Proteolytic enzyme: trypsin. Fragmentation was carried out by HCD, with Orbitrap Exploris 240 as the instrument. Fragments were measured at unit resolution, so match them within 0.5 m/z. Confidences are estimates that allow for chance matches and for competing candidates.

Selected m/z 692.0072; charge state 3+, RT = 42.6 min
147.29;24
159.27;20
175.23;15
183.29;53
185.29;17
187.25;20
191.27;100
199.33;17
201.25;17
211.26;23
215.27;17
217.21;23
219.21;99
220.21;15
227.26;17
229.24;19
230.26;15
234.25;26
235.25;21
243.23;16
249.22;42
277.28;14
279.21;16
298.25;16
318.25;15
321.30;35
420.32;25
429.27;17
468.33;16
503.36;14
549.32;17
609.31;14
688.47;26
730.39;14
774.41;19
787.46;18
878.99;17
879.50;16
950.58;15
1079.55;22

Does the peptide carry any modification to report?
The answer is no.

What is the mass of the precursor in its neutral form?
2073.000 Da; that is (m/z − 1.00728) times 3.

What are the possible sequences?
AFVPISGWHGDNMLEVSSK 99%

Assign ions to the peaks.
ion	m/z
y1	147.29
y2	234.25
y3	321.30
y4	420.32
y5	549.32
y10	1079.55
y12+++	468.33
y13++	730.39
y16++	878.99
b2	219.21
b3	318.25
y2-NH3	217.21
b2-H2O	201.25
a2	191.27
W immonium	159.27

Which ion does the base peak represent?
At m/z 191.27 the ion is a2, which denotes the first 2 residues (AF), charge 1+, minus CO.

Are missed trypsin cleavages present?
Zero.